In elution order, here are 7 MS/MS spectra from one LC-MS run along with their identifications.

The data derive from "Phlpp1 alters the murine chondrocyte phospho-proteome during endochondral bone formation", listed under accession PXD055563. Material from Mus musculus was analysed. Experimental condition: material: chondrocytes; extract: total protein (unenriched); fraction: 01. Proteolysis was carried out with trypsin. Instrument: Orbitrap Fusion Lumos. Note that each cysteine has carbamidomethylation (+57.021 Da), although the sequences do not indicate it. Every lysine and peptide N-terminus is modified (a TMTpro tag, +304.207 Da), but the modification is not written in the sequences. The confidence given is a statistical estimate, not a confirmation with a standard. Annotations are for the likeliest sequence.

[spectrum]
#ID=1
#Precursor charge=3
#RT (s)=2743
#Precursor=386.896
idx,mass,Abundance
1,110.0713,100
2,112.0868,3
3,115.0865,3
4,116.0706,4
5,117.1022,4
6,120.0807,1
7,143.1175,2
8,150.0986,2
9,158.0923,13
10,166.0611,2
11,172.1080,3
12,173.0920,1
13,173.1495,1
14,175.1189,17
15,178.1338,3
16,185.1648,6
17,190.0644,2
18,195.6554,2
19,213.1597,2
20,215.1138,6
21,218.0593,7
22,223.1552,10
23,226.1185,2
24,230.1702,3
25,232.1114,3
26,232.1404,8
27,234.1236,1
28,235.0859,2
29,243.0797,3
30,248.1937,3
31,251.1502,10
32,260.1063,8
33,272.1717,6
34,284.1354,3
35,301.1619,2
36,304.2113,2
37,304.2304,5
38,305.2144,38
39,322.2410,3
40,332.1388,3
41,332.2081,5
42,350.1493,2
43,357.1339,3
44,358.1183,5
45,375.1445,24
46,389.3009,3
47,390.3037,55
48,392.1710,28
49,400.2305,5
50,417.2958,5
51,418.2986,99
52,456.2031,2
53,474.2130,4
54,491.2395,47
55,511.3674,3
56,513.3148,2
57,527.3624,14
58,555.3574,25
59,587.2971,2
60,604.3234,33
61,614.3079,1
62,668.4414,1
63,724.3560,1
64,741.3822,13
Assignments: 110.07 [imm H], 418.30 [b1+], 390.30 [a1+], 491.24 [y4+], 305.21 [cleaved tag], 604.32 [y5+], 392.17 [y3+], 555.36 [b2+], 375.14 [y3-NH3+], 175.12 [y1+], 527.36 [a2+], 158.09 [y1-NH3+], 741.38 [y6+], 223.16 [internal HL-CO], 251.15 [internal HL], 232.14 [y2+], 260.11 [internal VC], 218.06 [internal CG], 185.16 [internal LV-CO], 215.11 [y2-NH3+], 474.21 [y4-NH3+], 232.11 [internal VC-CO], 112.09 [imm R-NH3], 213.16 [internal LV], 190.06 [internal CG-CO], 587.30 [y5-NH3+], 668.44 [b3+], 724.36 [y6-NH3+]
Best candidate: IHLVCGR
Confidence in the match: near certain, 99%
Cleavages seen: 6 of 6

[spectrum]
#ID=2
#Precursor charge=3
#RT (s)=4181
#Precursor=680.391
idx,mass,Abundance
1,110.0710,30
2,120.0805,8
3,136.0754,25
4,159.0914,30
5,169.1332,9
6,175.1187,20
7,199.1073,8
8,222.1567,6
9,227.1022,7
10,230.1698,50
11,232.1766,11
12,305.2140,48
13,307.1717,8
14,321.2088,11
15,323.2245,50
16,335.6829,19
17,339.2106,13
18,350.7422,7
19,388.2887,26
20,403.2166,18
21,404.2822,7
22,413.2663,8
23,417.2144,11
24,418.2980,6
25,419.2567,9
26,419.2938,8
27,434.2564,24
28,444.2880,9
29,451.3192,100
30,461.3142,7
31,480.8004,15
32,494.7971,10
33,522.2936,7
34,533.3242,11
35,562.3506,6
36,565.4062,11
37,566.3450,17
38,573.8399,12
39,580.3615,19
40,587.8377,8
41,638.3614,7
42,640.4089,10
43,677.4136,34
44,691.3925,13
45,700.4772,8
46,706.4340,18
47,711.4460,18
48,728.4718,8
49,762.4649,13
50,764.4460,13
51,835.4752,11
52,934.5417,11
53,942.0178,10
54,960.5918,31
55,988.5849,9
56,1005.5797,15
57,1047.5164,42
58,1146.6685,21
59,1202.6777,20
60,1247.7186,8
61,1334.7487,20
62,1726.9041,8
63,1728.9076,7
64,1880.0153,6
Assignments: 451.32 [y1+], 305.21 [cleaved tag], 677.41 [y3+], 960.59 [a6+], 159.09 [imm W], 136.08 [imm Y], 580.36 [y2+], 711.45 [b4-NH3+], 764.45 [y4+], 339.21 [y3++], 640.41 [b3-NH3+], 494.80 [b6++], 988.58 [b6+], 700.48 [a4+], 413.27 [b5++], 587.84 [b7++], 728.47 [b4+], 638.36 [b8++], 461.31 [b1+], 562.35 [y2-H2O+]
Best candidate: RPVAPYWTSPEK
Confidence in the match: near certain, 99%
Cleavages seen: 9 of 11

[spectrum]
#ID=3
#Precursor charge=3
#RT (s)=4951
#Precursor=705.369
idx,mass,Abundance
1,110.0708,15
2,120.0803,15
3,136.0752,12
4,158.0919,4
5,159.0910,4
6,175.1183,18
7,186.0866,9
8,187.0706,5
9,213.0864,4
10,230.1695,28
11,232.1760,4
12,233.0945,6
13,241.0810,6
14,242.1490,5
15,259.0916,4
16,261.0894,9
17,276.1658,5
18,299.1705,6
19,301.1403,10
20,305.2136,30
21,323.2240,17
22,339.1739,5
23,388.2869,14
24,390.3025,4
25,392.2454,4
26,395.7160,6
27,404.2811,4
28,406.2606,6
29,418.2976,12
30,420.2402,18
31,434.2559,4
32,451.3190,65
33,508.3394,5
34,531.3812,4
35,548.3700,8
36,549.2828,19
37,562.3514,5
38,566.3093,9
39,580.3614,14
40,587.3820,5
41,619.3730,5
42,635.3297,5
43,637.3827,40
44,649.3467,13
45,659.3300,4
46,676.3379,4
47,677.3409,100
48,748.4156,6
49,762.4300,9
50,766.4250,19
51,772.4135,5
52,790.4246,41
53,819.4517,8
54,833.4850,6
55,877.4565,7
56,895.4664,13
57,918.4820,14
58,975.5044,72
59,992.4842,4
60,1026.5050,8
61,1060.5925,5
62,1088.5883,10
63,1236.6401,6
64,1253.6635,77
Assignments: 677.34 [b3+], 975.50 [b6+], 451.32 [y1+], 790.42 [b4+], 637.38 [y3+], 305.21 [cleaved tag], 766.43 [y4+], 549.28 [b2+], 420.24 [b1+], 580.36 [y2+], 918.48 [b5+], 895.47 [y5+], 649.35 [a3+], 1088.59 [b7+], 186.09 [internal QG], 261.09 [internal ME], 762.43 [a4+], 1026.51 [y6+], 877.46 [y5-H2O+], 299.17 [internal IQG], 748.42 [y4-H2O+], 241.08 [internal EE-H2O], 233.09 [internal ME-CO], 772.41 [b4-H2O+], 187.07 [internal EG], 619.37 [y3-H2O+], 562.35 [y2-H2O+], 1060.59 [a7+], 242.15 [internal QI], 158.09 [internal QG-CO], 392.25 [a1+], 259.09 [internal EE], 659.33 [b3-H2O+]
Best candidate: DEQIQGLMEEGEK
Confidence in the match: near certain, 99%
Cleavages seen: 12 of 12

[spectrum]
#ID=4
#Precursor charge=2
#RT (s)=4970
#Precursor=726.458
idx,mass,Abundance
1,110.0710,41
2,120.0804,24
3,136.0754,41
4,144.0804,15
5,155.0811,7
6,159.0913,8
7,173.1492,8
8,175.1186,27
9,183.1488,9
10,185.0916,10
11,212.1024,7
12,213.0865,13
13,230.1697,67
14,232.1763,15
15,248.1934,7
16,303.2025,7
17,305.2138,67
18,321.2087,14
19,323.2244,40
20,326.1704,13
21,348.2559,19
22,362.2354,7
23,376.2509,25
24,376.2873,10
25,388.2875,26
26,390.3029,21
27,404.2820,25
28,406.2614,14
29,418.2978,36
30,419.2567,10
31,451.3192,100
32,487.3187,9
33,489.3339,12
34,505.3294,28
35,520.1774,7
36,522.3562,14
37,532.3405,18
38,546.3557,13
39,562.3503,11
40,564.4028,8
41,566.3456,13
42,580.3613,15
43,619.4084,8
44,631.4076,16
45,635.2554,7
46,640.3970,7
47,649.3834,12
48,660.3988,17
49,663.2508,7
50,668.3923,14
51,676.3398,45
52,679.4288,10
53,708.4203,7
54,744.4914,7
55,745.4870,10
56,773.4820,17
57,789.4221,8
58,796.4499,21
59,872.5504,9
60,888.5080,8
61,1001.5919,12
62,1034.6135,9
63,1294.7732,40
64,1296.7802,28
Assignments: 451.32 [y1+], 305.21 [cleaved tag], 418.30 [b1+], 390.30 [a1+], 773.48 [b4+], 660.40 [b3+], 580.36 [y2+], 546.36 [b2+], 1001.59 [b6+], 562.35 [y2-H2O+], 745.49 [a4+], 679.43 [y3+], 1034.61 [y6+], 872.55 [b5+]
Best candidate: LQNLVEK
Confidence in the match: near certain, 99%
Cleavages seen: 6 of 6

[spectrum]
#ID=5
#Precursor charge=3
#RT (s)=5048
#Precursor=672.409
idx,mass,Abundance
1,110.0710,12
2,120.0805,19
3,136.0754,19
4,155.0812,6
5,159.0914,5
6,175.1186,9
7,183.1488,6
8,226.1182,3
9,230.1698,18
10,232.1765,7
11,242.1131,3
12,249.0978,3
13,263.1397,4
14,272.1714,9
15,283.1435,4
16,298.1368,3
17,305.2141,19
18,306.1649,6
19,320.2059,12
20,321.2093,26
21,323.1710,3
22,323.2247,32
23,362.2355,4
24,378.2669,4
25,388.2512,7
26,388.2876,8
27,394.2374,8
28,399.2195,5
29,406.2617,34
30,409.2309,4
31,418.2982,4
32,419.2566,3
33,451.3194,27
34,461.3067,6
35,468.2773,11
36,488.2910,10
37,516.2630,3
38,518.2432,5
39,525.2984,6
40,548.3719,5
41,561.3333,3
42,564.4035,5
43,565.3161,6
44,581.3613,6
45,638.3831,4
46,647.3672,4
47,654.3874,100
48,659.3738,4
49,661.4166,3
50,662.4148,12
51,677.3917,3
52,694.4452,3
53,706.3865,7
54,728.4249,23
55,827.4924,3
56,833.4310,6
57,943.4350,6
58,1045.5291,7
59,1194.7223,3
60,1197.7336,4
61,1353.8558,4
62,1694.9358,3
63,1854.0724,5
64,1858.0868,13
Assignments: 451.32 [y1+], 305.21 [cleaved tag], 833.43 [b5+], 159.09 [imm W], 647.37 [b3+], 419.26 [b1+]
Best candidate: NLDADIWKK
Confidence in the match: very likely, 90%
Cleavages seen: 4 of 8

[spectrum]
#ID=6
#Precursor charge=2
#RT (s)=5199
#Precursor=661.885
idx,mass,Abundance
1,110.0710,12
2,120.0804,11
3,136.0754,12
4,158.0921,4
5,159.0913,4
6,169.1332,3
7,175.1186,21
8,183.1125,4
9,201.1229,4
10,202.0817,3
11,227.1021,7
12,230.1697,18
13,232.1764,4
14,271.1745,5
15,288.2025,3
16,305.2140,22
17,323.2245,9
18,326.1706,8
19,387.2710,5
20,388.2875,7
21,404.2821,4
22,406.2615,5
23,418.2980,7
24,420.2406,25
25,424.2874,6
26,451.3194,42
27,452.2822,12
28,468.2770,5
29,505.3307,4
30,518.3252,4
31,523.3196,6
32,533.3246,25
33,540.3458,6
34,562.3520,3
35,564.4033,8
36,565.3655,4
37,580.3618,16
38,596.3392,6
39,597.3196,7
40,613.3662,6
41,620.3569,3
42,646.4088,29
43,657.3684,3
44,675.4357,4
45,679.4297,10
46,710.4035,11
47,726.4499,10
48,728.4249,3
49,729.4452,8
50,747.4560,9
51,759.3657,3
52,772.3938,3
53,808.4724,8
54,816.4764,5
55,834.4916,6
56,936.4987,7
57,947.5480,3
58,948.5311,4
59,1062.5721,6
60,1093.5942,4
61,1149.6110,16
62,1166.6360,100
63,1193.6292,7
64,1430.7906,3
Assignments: 305.21 [cleaved tag], 175.12 [y1+], 136.08 [imm Y], 710.40 [b3+], 726.45 [y6+], 597.32 [b2+], 936.50 [b5+], 613.37 [y5+], 596.34 [y5-NH3+], 387.27 [y3+], 468.28 [b1+], 271.17 [y2-NH3+], 158.09 [y1-NH3+], 288.20 [y2+]
Best candidate: YELPEVIR
Confidence in the match: near certain, 99%
Cleavages seen: 6 of 7

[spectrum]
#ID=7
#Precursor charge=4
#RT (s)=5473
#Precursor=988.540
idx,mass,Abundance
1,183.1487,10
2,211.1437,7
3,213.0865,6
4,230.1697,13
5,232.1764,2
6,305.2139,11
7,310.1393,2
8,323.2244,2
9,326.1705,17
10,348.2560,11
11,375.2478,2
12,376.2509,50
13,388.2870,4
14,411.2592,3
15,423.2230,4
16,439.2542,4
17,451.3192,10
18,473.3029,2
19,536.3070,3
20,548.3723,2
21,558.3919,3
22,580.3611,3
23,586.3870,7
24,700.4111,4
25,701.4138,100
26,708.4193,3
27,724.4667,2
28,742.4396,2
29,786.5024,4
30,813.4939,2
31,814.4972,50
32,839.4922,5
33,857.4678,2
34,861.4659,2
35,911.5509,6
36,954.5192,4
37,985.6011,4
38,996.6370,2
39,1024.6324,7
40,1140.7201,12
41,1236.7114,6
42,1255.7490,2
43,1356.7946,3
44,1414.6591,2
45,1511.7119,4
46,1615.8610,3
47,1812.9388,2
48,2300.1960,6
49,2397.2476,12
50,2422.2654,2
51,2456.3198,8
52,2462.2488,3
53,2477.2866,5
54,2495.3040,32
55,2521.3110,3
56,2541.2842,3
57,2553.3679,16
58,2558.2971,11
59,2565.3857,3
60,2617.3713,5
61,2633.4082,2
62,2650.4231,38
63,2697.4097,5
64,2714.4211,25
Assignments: 701.41 [b4+], 814.50 [b5+], 376.25 [b1+], 326.17 [internal PLD], 1140.72 [y4+], 348.26 [a1+], 305.21 [cleaved tag], 183.15 [internal PL-CO], 451.32 [y1+], 586.39 [b3+], 1024.63 [b7+], 211.14 [internal PL], 1236.71 [b9+], 213.09 [internal PD], 911.55 [b6+], 2697.41 [y15-H2O+], 839.49 [internal PPPKD], 954.52 [internal PPPKDD], 423.22 [internal PIPD], 786.50 [a5+], 439.25 [internal PLDI], 558.39 [a3+], 536.31 [internal PLDIP], 2521.31 [y13+], 708.42 [y3+], 580.36 [y2+], 1356.79 [y6+], 857.47 [internal PPKDD], 1255.75 [y5+], 310.14 [internal PDP], 742.44 [internal PPKD], 473.30 [b2+], 996.64 [a7+], 1812.94 [y10-CH4SO+], 724.47 [internal PPPK]
Best candidate: APLDIPIPDPPPKDDEM(ox)ETDKQEK
Confidence in the match: near certain, 99%
Cleavages seen: 15 of 23